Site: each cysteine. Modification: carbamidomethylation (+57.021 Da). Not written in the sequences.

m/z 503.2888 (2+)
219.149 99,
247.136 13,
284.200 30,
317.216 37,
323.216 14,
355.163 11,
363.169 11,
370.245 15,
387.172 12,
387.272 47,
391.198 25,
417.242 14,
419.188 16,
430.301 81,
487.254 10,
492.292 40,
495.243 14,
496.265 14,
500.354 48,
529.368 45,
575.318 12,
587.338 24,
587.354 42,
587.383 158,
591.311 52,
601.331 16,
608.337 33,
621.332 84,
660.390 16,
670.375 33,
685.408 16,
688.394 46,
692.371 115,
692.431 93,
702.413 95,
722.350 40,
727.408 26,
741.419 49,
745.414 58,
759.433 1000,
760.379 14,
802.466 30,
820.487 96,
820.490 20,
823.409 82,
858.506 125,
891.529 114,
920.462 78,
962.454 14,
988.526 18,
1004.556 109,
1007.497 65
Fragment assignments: 219.149 (a2), 370.245 (y3-NH3), 387.272 (y3), 391.198 (a4), 419.188 (b4), 500.354 (y4), 587.383 (y5), 702.413 (y6), 741.419 (y7-H2O), 759.433 (y7), 858.506 (y8)
Possible identities:
1. FVGDSIVIR, 99%
Modified residues: none; Chemical formula: C46H76N12O13; Precursor error: -2.4 ppm; Matched intensity: 50%; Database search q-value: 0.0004; From protein: AMP nucleosidase (Amuc_1504, B2UL52); Neutral mass: 1004.563 Da; Residues the ladder does not order: V7-R9
Likely interfering peptide: SPMAEGLFR, charge 2, m/z 504.25; its peaks: 387.172 (b4), 492.292 (y4), 621.332 (y5), 692.371 (y6), 823.409 (y7), 920.462 (y8)

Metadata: The sample is from Akkermansia muciniphila ATCC BAA-835. The sample: strain: ATCC BAA-835; treatment: monoculture; medium: BHI base medium; material: cell pellet; time: 24 h. Digestion: trypsin. Acquisition instrument: timsTOF Pro.